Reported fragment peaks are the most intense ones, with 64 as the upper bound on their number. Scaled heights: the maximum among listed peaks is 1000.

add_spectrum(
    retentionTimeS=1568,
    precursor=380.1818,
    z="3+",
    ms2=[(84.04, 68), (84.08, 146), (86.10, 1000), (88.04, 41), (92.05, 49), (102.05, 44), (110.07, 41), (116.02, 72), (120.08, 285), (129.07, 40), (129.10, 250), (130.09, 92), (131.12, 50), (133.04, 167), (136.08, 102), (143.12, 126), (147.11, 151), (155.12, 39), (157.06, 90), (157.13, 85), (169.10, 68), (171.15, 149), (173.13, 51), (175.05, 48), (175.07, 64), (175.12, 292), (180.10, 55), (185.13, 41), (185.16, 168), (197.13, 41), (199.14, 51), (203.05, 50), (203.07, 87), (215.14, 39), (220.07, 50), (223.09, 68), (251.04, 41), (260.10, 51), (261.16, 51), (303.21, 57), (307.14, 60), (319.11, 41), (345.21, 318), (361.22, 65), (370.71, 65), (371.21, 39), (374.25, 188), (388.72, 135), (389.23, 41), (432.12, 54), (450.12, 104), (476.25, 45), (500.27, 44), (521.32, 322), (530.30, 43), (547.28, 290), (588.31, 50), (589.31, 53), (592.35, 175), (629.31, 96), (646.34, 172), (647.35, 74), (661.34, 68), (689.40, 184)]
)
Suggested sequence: C[Carbamidomethyl]SDSPAFAKR
Match confidence: very strong, 99%
Not ruled out: none found
Monoisotopic mass: 1137.5237 Da | Bonds covered: 7 of 9 | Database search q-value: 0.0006 | Measured neutral mass: 1137.524 Da
Fragment annotation: y(4) (521.32) | y(6)++ (345.21) | y(1) (175.12) | imm F (120.08) | y(3) (374.25) | y(6) (689.40) | y(5) (592.35) | a(1) (133.04) | imm K-NH3 (84.08) | y(7)++ (388.72) | b(4) (450.12) | y(2) (303.21) | b(4)-H2O (432.12) | y(4)++ (261.16) | a(2) (220.07) | imm D (88.04)

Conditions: The sample: organism: bacterioplankton community (unclassified bacteria); material: seawater, 0.2-3 µm filter fraction (free-living bacteria); setting: coastal North Sea, 1 m depth, spring phytoplankton bloom; time: sampling day 7; time of day: 9 pm (late); fraction: gel slice 20. The proteins had been digested by trypsin. Note that the data were acquired on Q Exactive with HCD fragmentation.